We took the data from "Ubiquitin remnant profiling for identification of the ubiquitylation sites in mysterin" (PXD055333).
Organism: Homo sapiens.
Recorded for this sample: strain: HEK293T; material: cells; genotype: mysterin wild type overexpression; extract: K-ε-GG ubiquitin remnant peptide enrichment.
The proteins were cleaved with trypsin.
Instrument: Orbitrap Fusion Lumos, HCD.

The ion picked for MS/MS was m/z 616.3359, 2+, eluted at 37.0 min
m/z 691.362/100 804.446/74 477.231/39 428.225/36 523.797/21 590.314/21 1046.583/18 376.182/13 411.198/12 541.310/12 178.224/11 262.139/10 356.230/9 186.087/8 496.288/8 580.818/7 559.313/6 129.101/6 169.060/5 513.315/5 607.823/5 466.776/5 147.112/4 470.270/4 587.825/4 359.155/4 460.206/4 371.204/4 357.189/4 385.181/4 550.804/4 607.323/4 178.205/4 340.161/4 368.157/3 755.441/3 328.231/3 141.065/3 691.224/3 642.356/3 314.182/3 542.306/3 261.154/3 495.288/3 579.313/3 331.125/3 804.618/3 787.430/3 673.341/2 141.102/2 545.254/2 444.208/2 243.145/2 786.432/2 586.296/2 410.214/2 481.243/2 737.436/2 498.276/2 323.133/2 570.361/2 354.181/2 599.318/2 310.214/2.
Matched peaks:
129.101  y1-H2O
147.112  y1
169.060  b2-NH3
186.087  b2
262.139  y2
328.231  K(gg)I-CO internal
331.125  TND internal
356.230  K(gg)I internal
357.189  NK(gg) internal
359.155  y3-NH3
376.182  y3
410.214  b3-H2O
411.198  b3-NH3
428.225  b3
444.208  ITND internal
460.206  y4-NH3
470.270  NK(gg)I internal
477.231  y4
513.315  a4
523.797  y8^2+
541.310  b4
570.361  K(gg)ITI internal
580.818  y9^2+
590.314  y5
607.823  precursor-NH3^2+
642.356  b5
691.362  y6
737.436  b6-H2O
755.441  b6
786.432  y7-H2O
804.446  y7
1046.583  y8
Hits:
1. ANK(gg)ITITNDK (0.99)
PTMs: a diglycine remnant of ubiquitin on K3
Molecular formula: C51H90N16O19
Calculated monoisotopic mass: 1230.6568 Da
Intensity explained: 80%
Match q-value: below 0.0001
Order not fixed by the main ion series: none